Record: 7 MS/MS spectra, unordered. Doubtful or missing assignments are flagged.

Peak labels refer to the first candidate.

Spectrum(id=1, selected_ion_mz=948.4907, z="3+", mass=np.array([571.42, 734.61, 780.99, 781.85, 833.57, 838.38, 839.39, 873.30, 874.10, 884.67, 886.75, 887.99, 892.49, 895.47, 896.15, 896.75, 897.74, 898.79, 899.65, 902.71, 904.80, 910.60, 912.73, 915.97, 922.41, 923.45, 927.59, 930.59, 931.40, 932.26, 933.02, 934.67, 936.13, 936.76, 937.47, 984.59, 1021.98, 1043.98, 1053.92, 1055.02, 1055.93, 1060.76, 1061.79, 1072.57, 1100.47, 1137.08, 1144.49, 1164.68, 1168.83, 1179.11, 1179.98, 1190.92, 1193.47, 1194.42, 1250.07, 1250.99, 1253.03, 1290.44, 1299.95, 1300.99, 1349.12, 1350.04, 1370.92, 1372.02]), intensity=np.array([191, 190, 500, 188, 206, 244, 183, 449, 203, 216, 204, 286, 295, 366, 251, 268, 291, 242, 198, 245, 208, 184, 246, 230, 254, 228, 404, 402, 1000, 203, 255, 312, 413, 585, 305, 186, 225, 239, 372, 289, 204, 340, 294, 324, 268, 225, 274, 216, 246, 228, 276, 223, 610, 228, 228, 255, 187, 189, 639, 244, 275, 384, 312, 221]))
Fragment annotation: y(21)++ or b(22)++ at 1193.47, y(9) at 1053.92, b(17)++ at 895.47, b(10) at 1060.76, y(19)++ at 1072.57, y(12) at 1370.92, y(7) at 897.74, y(9) isotope at 1055.02, b(25)++ at 1349.12, y(10) at 1168.83, b(16)++ at 838.38, b(23)++ at 1250.07, y(20)++ at 1137.08, y(12) isotope at 1372.02, b(17)-H2O++ at 886.75, b(6) at 571.42, y(6) at 734.61, b(24)-H2O++ at 1290.44
Match: DGADVIKPYTPTTLDSDVGYFELVVK as its M+1 isotope (more likely than not, 80%)
Observed mass: 2842.450 Da (M+1 peak)

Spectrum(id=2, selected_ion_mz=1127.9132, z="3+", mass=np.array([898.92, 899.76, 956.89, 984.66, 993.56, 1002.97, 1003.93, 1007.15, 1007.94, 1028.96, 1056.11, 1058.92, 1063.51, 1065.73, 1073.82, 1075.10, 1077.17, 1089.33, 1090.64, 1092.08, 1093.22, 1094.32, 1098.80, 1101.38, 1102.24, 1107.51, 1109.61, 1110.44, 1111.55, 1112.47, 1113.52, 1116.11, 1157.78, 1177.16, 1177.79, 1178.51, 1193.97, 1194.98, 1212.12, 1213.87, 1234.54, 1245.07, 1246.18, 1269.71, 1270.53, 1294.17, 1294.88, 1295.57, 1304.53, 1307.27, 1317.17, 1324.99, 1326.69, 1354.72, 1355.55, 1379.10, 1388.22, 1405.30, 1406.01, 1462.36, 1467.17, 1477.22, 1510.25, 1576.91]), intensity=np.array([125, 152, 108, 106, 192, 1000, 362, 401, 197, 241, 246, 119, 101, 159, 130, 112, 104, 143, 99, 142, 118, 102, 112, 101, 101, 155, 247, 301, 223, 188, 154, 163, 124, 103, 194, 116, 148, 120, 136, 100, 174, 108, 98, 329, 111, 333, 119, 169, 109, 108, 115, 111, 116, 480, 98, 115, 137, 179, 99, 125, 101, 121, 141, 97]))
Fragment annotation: b(19)++ at 1002.97, y(26)++ at 1354.72, y(19)++ at 1007.15, y(24)++ at 1269.71, y(22)++ at 1177.79, y(27)++ at 1405.30, y(10) at 1065.73, y(17)++ at 898.92, y(28)++ at 1462.36, y(11) at 1178.51, y(20)++ at 1063.51, y(30)++ at 1576.91
Match: QTDNNTGLAIDILTN(+0.98)PAHLEALQSVLSSSTTR (highly likely, 85%)
Molecular formula: C142H237N41O54
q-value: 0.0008
Protein match: UBA domain-containing protein (SELMODRAFT_73901, D8QQC3)
Taxon: Selaginella moellendorffii
Observed mass: 3380.718 Da

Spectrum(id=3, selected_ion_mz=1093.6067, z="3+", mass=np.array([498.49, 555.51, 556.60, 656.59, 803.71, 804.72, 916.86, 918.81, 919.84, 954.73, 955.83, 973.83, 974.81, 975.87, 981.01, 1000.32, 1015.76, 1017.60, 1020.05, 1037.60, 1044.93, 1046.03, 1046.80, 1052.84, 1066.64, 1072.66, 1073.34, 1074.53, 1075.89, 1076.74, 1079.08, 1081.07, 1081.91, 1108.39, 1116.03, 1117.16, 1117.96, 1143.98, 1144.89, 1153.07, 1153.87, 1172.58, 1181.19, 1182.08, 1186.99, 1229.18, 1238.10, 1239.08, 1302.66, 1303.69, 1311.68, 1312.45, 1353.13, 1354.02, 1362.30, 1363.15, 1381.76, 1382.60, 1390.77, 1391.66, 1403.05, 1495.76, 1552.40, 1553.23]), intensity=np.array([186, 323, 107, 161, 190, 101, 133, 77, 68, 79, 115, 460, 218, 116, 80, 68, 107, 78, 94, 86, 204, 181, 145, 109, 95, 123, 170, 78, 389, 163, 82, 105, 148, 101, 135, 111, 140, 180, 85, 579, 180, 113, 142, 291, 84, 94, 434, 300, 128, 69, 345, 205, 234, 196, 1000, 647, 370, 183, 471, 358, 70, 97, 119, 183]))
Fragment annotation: b(28)++ at 1362.30, b(24)++ at 1153.07, b(29)++ at 1390.77, y(9) at 973.83, b(26)++ at 1238.10, b(27)++ at 1311.68, y(5) at 555.51, b(25)++ at 1182.08, y(9) isotope at 974.81, y(10) at 1044.93, y(7) at 803.71, y(4) at 498.49, b(22)-H2O++ at 1073.34, y(6) at 656.59, b(23)++ at 1117.96, y(8) at 916.86, b(32)++ at 1552.40, y(5) isotope at 556.60, y(7) isotope at 804.72, y(12) at 1186.99, y(21)++ at 1079.08, b(19)++ at 954.73
Match: SDATPRPGVAIGEQ(+0.98)VLDLSAIAAAGLFTGPLLR as its M+1 isotope (more likely than not, 75%); else SDATPRPGVAIGEQVLDLSAIAAAGLFTGPLLR as its M+2 isotope (less likely, 10%)
Protein match: Fumarylacetoacetase (SELMODRAFT_172914, D8RN86)
Taxon: Selaginella moellendorffii
Observed mass: 3277.798 Da (M+1 peak)

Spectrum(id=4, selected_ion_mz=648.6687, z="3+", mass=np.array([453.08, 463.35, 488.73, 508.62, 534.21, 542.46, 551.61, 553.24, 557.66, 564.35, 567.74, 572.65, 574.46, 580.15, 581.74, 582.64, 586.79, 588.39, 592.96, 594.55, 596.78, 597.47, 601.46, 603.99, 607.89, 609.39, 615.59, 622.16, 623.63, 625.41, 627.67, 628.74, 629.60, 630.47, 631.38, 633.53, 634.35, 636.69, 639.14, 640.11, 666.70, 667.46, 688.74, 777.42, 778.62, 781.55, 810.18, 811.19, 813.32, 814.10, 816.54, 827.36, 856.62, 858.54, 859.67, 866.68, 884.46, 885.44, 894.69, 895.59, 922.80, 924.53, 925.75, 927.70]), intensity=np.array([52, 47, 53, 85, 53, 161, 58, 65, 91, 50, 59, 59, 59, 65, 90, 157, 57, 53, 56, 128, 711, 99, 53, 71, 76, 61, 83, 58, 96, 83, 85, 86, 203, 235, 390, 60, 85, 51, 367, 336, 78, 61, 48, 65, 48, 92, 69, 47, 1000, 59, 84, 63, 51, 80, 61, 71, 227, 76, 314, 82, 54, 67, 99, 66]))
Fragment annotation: no assignments
Match: unassigned
Observed mass: 1942.984 Da

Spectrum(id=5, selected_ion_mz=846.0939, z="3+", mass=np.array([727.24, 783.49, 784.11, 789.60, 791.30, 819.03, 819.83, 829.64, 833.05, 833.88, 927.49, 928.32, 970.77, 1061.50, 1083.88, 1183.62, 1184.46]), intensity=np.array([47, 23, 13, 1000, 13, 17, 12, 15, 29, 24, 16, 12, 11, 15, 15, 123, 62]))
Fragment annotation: y(12)++ at 727.24, y(13)++ at 783.49
Match: GIPFEELLAIPEKDDWIYSDGK as its M+1 isotope (about even, 60%)
Observed mass: 2535.260 Da (M+1 peak)

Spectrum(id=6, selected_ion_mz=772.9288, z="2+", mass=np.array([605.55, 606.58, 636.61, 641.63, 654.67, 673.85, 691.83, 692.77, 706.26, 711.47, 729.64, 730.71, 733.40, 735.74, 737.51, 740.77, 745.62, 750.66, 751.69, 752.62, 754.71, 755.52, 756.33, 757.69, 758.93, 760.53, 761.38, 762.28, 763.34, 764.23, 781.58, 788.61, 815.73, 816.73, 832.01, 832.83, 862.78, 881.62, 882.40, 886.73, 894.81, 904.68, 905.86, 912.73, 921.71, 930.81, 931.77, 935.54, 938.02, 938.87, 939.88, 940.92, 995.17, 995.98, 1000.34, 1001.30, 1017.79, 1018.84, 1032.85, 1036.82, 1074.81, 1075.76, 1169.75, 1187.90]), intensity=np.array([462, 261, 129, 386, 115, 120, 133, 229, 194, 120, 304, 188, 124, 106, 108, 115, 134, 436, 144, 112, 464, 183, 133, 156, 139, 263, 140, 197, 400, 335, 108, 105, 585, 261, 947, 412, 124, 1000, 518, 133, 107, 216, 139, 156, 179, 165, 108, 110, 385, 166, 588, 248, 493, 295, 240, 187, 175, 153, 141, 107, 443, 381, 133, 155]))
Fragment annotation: b(10) at 939.88, y(7) at 815.73, y(5) at 605.55, y(10) at 1074.81, precursor-H2O++ at 763.34, y(10) isotope at 1075.76, b(8) at 729.64, y(7) isotope at 816.73, b(10) isotope at 940.92, b(8) isotope at 730.71, b(10)-H2O at 921.71, y(9) at 1017.79, y(8) at 930.81, y(8)-H2O at 912.73, y(11) at 1187.90, y(8) isotope at 931.77, b(11) at 1036.82
Match: GTVVLGSDPIPSVFR as its M+1 isotope (almost certain, 99%)
Molecular formula: C70H114N18O21
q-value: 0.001
Protein match: Methyltransferase domain-containing protein (SELMODRAFT_441187, D8RH58)
Taxon: Selaginella moellendorffii
Observed mass: 1543.843 Da (M+1 peak)

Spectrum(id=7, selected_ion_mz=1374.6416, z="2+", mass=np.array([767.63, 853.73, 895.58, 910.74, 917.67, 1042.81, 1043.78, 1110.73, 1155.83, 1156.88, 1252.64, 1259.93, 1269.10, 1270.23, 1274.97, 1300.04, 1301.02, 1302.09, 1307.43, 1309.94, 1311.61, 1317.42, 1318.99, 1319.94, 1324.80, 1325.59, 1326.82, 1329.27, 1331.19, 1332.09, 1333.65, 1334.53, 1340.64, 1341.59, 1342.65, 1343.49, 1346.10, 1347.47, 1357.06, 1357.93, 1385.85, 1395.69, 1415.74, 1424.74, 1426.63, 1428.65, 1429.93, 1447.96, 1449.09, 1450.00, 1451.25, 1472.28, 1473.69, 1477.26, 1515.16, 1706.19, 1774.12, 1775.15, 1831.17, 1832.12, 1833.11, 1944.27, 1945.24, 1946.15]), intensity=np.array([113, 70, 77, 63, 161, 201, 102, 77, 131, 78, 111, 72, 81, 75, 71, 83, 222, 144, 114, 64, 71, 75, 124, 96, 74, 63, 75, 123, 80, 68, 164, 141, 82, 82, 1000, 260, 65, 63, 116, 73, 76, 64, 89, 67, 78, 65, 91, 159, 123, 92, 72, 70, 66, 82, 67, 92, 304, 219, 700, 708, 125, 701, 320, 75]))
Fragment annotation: y(15) isotope at 1832.12, y(16) at 1944.27, y(15) at 1831.17, y(16) isotope at 1945.24, y(14) at 1774.12, y(23)++ or b(13) at 1301.02, y(14) isotope at 1775.15, y(8) at 1042.81, b(9) at 917.67, y(11) at 1447.96, y(9) at 1155.83, y(10) at 1318.99, y(11) isotope at 1449.09, y(6) at 767.63, y(10) isotope at 1319.94, b(16) at 1706.19, b(14) at 1429.93, y(9) isotope at 1156.88, y(7) at 895.58
Match: FPGM(+15.99)GAQVLGPNDEYLFQFQDTTR as its M+1 isotope (more likely than not, 80%); else FPGM(+15.99)GAQVLGPN(+0.98)DEYLFQFQDTTR (less likely, 5%)
Observed mass: 2747.269 Da (M+1 peak)

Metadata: The biological material was derived from Selaginella moellendorffii. Co-fractionation mass spectrometry of a native protein extract from the spike moss Selaginella moellendorffii to discover conserved protein complexes. One extract from green tissue was separated by size exclusion chromatography and by a triple-column ion exchange series, and each fraction was analysed by LC-MS/MS. The protease here was trypsin. Run on Orbitrap Fusion Lumos. Fragment masses are of low resolution, good to about 0.5 m/z.